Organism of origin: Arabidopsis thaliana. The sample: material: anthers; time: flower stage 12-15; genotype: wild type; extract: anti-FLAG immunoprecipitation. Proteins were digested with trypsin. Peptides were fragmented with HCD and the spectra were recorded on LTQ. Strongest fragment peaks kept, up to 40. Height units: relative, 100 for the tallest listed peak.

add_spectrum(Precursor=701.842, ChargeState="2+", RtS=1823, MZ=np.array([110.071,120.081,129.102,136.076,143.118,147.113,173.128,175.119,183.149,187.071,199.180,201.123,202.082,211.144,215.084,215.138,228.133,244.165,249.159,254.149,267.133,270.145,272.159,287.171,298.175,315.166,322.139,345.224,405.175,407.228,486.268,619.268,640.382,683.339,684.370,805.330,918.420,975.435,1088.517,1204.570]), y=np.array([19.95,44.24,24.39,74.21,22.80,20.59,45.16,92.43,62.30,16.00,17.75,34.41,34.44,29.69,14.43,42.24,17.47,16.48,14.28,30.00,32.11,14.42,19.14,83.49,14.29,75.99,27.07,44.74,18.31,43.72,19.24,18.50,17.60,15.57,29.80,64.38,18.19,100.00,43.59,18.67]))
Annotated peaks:
175.12  y1 +R
619.27  y5
805.33  y7 +GE
918.42  y8 +L
975.44  y9 +G
1088.52  y10 +I
202.08  b3 +SGG
315.17  b4 +I
287.17  a4
228.13  internal GGI
Proposed sequence: SGGIIGLGEAEEDR (very strong, 99%)
PTMs: none; Calculated mass: 1401.6736 Da; Matched intensity: 39%; Bonds covered: 7 of 13; Termini: one end was not made by the enzyme